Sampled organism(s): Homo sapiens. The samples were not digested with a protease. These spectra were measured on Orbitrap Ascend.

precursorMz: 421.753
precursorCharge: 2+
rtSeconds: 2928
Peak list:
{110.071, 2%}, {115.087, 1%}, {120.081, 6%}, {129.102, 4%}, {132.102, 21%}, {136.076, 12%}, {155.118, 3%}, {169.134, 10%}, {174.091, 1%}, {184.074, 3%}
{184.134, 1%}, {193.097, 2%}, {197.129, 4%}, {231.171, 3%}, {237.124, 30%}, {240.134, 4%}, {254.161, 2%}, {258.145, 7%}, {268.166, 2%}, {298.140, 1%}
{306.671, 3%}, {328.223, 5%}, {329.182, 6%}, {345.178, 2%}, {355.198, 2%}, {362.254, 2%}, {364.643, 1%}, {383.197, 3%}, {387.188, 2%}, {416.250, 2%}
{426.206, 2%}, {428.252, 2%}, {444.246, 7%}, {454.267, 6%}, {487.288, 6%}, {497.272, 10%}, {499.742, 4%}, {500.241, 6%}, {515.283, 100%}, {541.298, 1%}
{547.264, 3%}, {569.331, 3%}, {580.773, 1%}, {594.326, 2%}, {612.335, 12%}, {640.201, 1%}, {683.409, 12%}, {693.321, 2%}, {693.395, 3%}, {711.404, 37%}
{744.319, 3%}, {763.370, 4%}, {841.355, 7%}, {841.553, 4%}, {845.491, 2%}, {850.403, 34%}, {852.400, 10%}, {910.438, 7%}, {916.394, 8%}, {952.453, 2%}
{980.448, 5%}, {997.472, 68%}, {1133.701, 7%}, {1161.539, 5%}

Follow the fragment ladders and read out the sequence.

The precursor m/z of 421.753 at charge 2+ translates to a neutral mass of 841.491 Da.

The y series is read from the C-terminus and starts from water plus a proton (19.018):
y1 132.102: +113.084 = L/I
y2 231.171: +99.069 = V
y3 328.223: +97.052 = P
Spacing between the final y ion and MH+: 514.28 = an unassigned stretch

The b series goes from the N-terminus, and its starting value is a proton (1.007):
b2 258.145: +257.138 = a gap (could be E + K, or R + T, in either order)
b3 345.178: +87.033 = S
b4 444.246: +99.068 = V
b5 515.283: +71.037 = A
b6 612.335: +97.052 = P
b7 711.404: +99.069 = V
From the last b ion to the whole peptide (MH+, less water): 113.08 = L/I

From these steps alone: (257.138 Da)SVAPVL. L = Leu or Ile.

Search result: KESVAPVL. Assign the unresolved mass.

The gap of 257.138 is KE, calculated 257.138.
The whole peptide comes to 841.491 Da, against 841.491 measured.

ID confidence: secure, 99%
Peak assignments: y1 +L at 132.102 | y2 +V at 231.171 | y3 +P at 328.223 | b2 +KE at 258.145 | b3 +S at 345.178 | b4 +V at 444.246 | b5 +A at 515.283 | b6 +P at 612.335 | b6++ at 306.671 | b7 +V at 711.404 | b2-H2O at 240.134 | b5-H2O at 497.272 | b6-H2O at 594.326 | b7-H2O at 693.395 | a4 at 416.250 | a5 at 487.288 | a7 at 683.409 | PV-CO internal at 169.134 | PV internal at 197.129 | VAP internal at 268.166 | SVAP internal at 355.198 | ESVA internal at 387.188